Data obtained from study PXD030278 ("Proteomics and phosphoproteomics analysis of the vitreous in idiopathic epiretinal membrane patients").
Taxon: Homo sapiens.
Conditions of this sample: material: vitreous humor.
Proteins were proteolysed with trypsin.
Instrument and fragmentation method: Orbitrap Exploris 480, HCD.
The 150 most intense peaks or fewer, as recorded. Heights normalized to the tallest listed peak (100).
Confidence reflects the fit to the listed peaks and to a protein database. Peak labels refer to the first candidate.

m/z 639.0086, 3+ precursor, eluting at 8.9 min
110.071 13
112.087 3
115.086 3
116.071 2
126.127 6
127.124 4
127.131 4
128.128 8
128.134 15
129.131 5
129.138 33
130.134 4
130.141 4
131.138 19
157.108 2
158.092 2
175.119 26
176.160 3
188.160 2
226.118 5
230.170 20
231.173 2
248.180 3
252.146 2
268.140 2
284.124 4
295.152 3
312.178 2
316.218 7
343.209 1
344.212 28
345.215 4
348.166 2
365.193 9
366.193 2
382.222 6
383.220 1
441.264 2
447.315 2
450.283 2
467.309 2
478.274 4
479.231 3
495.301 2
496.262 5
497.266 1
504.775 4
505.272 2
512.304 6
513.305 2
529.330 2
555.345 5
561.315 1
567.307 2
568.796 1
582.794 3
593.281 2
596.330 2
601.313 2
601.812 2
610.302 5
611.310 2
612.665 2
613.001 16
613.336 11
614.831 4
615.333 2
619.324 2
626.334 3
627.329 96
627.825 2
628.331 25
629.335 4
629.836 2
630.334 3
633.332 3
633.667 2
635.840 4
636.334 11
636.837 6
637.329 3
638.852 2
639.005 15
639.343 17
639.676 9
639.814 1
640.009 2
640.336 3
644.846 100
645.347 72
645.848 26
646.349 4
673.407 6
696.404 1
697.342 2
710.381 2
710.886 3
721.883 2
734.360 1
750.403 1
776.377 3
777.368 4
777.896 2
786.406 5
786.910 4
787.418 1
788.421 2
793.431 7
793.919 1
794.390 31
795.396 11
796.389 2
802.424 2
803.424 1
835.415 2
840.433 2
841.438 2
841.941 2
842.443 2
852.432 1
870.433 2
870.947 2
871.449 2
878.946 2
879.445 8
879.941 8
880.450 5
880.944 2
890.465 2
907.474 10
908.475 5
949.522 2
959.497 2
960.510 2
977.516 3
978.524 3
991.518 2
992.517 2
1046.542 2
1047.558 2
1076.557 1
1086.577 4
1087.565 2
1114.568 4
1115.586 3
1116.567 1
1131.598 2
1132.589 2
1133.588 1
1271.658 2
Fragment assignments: 175.119 is y1; 312.178 is y2; 496.262 is y4; 610.302 is y5; 697.342 is y6; 794.390 is y7; 907.474 is y8; 644.846 is y11 2+; 786.406 is y14 2+; 344.212 is b1; 441.264 is b2; 512.304 is b3; 627.329 is b4; 852.432 is b6; 504.775 is b7 2+; 561.315 is b8 2+; 710.381 is b11 2+; 802.424 is b13 2+; 870.947 is b14 2+; 157.108 is y1-H2O; 158.092 is y1-NH3; 295.152 is y2-NH3; 479.231 is y4-NH3; 593.281 is y5-NH3; 776.377 is y7-H2O; 777.368 is y7-NH3; 1046.542 is y9-NH3; 1271.658 is y11-NH3; 635.840 is y11-H2O 2+; 636.334 is y11-NH3 2+; 777.896 is y14-NH3 2+; 835.415 is b6-NH3; 991.518 is b7-NH3; 793.919 is b13-NH3 2+; 316.218 is a1; 633.332 is precursor-NH3 3+; 639.005 is precursor 3+; 226.118 is int(PQ); 284.124 is int(PAD); 382.222 is int(PQR); 495.301 is int(PQRI); 110.071 is imm H; 112.087 is imm R-NH3; 230.170 is tag ion; 126.127 is tag reporter; 127.124 is tag reporter; 127.131 is tag reporter; 128.128 is tag reporter; 128.134 is tag reporter; 129.131 is tag reporter; 129.138 is tag reporter; 130.134 is tag reporter; 130.141 is tag reporter; 131.138 is tag reporter; 231.173 is tag ion isotope; 345.215 is b1 isotope; 497.266 is y4 isotope; 505.272 is b7 2+ isotope; 513.305 is b3 isotope; 611.310 is y5 isotope; 628.331 is b4 isotope; 629.335 is b4 2nd isotope; 630.334 is b4 3rd isotope; 633.667 is precursor-NH3 3+ isotope; 636.837 is y11-NH3 2+ isotope; 639.343 is precursor 3+ isotope; 639.676 is precursor 3+ 2nd isotope; 640.009 is precursor 3+ 3rd isotope; 645.347 is y11 2+ isotope; 645.848 is y11 2+ 2nd isotope; 646.349 is y11 2+ 3rd isotope; 710.886 is b11 2+ isotope; 786.910 is y14 2+ isotope; 787.418 is y14 2+ 2nd isotope; 795.396 is y7 isotope; 871.449 is b14 2+ isotope; 908.475 is y8 isotope; 992.517 is b7-NH3 isotope
Sequences that fit:
1. [TMT6plex]-NPADPQRIPSNPSHR | 0.99
PTMs: a TMT 6/10/11-plex tag on the N-terminus; Molecular formula: C78[13C]4H132N27[15N]O25; Monoisotopic mass: 1914.0023 Da; Mass error: +0.9 ppm; Share of listed intensity explained: 79%; Backbone bonds with an ion: 12 of 14; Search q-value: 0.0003; Protein's organism: Homo sapiens